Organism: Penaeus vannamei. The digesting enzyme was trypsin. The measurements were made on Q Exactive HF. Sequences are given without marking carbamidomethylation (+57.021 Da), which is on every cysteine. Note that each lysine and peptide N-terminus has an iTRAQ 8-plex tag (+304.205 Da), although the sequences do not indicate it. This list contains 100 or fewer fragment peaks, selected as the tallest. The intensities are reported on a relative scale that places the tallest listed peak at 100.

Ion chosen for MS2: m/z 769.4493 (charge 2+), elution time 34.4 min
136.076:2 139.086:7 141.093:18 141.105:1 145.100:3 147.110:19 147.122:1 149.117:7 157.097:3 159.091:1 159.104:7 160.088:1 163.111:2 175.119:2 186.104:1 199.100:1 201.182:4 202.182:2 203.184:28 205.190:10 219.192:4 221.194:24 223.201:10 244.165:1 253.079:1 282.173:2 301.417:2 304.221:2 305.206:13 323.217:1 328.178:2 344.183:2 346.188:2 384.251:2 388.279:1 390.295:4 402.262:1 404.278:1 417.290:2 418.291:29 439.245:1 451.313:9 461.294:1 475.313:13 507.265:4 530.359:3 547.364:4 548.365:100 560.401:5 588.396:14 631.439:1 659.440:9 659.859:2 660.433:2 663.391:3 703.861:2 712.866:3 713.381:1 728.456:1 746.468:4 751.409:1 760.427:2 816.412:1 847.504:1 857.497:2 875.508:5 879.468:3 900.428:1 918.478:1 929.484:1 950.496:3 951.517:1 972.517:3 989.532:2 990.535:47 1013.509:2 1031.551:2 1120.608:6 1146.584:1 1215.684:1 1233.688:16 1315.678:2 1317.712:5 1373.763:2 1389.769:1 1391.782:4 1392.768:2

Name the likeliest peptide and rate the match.
LGLASEDPK (secure)

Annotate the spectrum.
y2 at 548.365; b7 at 990.535; b1 at 418.291; b3 at 588.396; b2 at 475.313; y1 at 451.313; b4 at 659.440; y8 at 1120.608; a3 at 560.401; b6 at 875.508; a1 at 390.295; b5 at 746.468; b7-H2O at 972.517; y5 at 879.468; y6 at 950.496; y2-H2O at 530.359; y3 at 663.391; b6-H2O at 857.497; b5-H2O at 728.456; a4 at 631.439

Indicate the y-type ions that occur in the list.
y1, y2, y3, y5, y6 and y8.

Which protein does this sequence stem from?
Glucosylceramidase (C7M84_005259, A0A423TIA5), residues 439 to 447; the same sequence is also encoded elsewhere (other genes: 1).